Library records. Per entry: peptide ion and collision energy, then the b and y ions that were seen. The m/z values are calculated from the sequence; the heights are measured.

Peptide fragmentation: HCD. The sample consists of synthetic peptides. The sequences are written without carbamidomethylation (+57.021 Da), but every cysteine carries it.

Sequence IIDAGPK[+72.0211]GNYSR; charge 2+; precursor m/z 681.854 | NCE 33
- [175.119,14] (y1)
- [227.175,20] (b2)
- [262.151,5] (y2)
- [342.202,27] (b3)
- [425.214,4] (y3)
- [447.227,30] (y7^2)
- [475.738,19] (y8^2)
- [511.257,5] (y9^2)
- [539.257,3] (y4)
- [596.279,30] (y5)
- [796.395,8] (y6)
- [893.448,49] (y7)
- [950.469,62] (y8)
- [1021.506,43] (y9)
- [1136.533,100] (y10)
- [1249.617,8] (y11)

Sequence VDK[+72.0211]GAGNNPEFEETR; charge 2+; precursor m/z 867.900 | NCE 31
- [175.119,90] (y1)
- [215.103,11] (b2)
- [276.167,40] (y2)
- [405.209,29] (y3)
- [414.696,6] (b8^2)
- [415.219,27] (b3)
- [463.222,11] (b9^2)
- [472.240,4] (b4)
- [534.252,32] (y4)
- [543.277,7] (b5)
- [681.320,7] (y5)
- [714.342,4] (b7)
- [780.844,11] (b14^2)
- [810.363,3] (y6)
- [818.366,15] (y14^2)
- [828.385,10] (b8)
- [907.416,100] (y7)
- [1021.458,25] (y8)
- [1135.501,10] (y9)
- [1192.523,45] (y10)
- [1263.560,23] (y11)
- [1320.582,40] (y12)
- [1520.698,2] (y13)

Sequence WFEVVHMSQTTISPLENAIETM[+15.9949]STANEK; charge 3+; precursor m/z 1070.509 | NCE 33
- [147.113,72] (y1)
- [276.155,24] (y2)
- [334.155,54] (b2)
- [390.198,75] (y3)
- [461.235,42] (y4)
- [463.198,45] (b3)
- [562.283,51] (y5)
- [572.766,34] (b9^2)
- [649.315,68] (y6)
- [796.351,59] (y7)
- [798.393,45] (b6)
- [897.398,92] (y8)
- [929.434,51] (b7)
- [1016.466,49] (b8)
- [1026.441,100] (y9)
- [1139.525,76] (y10)
- [1144.524,56] (b9)
- [1245.572,45] (b10)
- [1324.605,51] (y12)
- [1324.622,51] (b23^2)
- [1453.647,40] (y13)
- [1459.704,62] (b12)
- [1546.736,46] (b13)

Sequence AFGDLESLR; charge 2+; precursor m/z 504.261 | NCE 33
- [175.119,31] (y1)
- [219.113,5] (b2)
- [288.203,4] (y2)
- [375.235,10] (y3)
- [504.278,100] (y4)
- [617.362,9] (y5)
- [732.389,6] (y6)
- [789.410,23] (y7)
- [936.479,2] (y8)

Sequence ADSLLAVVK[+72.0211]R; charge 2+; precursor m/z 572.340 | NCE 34
- [175.119,37] (y1)
- [187.071,11] (b2)
- [274.103,26] (b3)
- [375.235,8] (y2)
- [387.187,10] (b4)
- [474.303,24] (y3)
- [500.271,4] (b5)
- [573.372,38] (y4)
- [644.409,100] (y5)
- [757.493,72] (y6)
- [870.577,8] (y7)
- [957.609,8] (y8)
- [1072.636,2] (y9)

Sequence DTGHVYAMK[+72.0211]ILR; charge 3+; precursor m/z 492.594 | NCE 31
- [175.119,72] (y1)
- [217.082,5] (b2)
- [288.203,54] (y2)
- [337.151,5] (b6^2)
- [366.725,14] (y5^2)
- [372.669,3] (b7^2)
- [401.287,88] (y3)
- [402.244,2] (y6^2)
- [411.162,21] (b4)
- [483.776,10] (y7^2)
- [510.231,32] (b5)
- [538.247,3] (b9^2)
- [601.403,100] (y4)
- [630.350,6] (y10^2)
- [673.294,28] (b6)
- [680.874,2] (y11^2)
- [732.444,46] (y5)
- [744.331,47] (b7)
- [803.481,12] (y6)
- [875.372,21] (b8)
- [966.544,11] (y7)
- [1065.613,7] (y8)
- [1075.488,6] (b9)

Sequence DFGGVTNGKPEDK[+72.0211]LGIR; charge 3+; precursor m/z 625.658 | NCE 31
- [175.119,54] (y1)
- [263.103,41] (b2)
- [288.203,44] (y2)
- [320.124,10] (b3)
- [329.716,1] (y5^2)
- [345.224,8] (y3)
- [377.146,24] (b4)
- [387.229,2] (y6^2)
- [458.309,2] (y4)
- [476.214,6] (b5)
- [487.241,3] (b10^2)
- [500.277,26] (y8^2)
- [551.762,23] (b11^2)
- [564.325,3] (y9^2)
- [577.262,2] (b6)
- [592.835,9] (y10^2)
- [649.857,18] (y11^2)
- [658.425,20] (y5)
- [691.305,1] (b7)
- [700.381,40] (y12^2)
- [749.915,7] (y13^2)
- [773.452,6] (y6)
- [778.426,11] (y14^2)
- [806.936,80] (y15^2)
- [876.421,11] (b9)
- [902.494,3] (y7)
- [973.474,9] (b10)
- [999.547,100] (y8)
- [1102.516,3] (b11)
- [1127.642,4] (y9)
- [1184.663,7] (y10)
- [1298.706,2] (y11)
- [1399.754,4] (y12)

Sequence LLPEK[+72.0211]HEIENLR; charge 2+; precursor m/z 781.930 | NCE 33
- [175.119,25] (y1)
- [227.175,4] (b2)
- [288.203,4] (y2)
- [402.246,7] (y3)
- [455.741,6] (y7^2)
- [531.289,8] (y4)
- [555.799,17] (y8^2)
- [620.320,7] (y9^2)
- [644.373,12] (y5)
- [668.846,100] (y10^2)
- [773.415,25] (y6)
- [910.474,36] (y7)
- [919.488,2] (b7)
- [1110.590,15] (y8)
- [1239.633,6] (y9)
- [1275.658,3] (b10)
- [1336.686,35] (y10)